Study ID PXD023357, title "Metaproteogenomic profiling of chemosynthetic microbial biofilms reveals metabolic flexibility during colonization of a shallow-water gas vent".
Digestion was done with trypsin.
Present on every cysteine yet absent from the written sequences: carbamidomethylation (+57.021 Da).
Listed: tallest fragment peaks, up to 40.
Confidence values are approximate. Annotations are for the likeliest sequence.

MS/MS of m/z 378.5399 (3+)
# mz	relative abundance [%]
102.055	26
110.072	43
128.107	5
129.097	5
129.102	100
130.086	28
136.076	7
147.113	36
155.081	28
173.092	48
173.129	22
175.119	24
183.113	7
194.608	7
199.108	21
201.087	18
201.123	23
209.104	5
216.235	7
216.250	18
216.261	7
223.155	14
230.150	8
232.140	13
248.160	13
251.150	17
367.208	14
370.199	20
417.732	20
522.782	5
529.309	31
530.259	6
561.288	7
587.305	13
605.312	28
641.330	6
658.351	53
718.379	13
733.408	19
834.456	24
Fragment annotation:
imm(E): 102.055
y1-H2O: 129.102
y1-NH3: 130.086
y1: 147.113
a2: 173.129
b2-H2O: 183.113
b2: 201.123
y2-H2O: 230.150
y2: 248.160
y6(2+): 367.208
b7-H2O(2+): 370.199
y5-H2O: 587.305
y5: 605.312
y6: 733.408
Peptide matches:
* TVAEKQ(+0.98)VETK | very high, 98%
PTMs: deamidation on Q6 | Monoisotopic mass: 1132.5976 Da | Mass error: +0.3 ppm | Matched intensity: 44% | Bonds covered: 5 of 9 | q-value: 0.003 | Observed mass: 1132.598 Da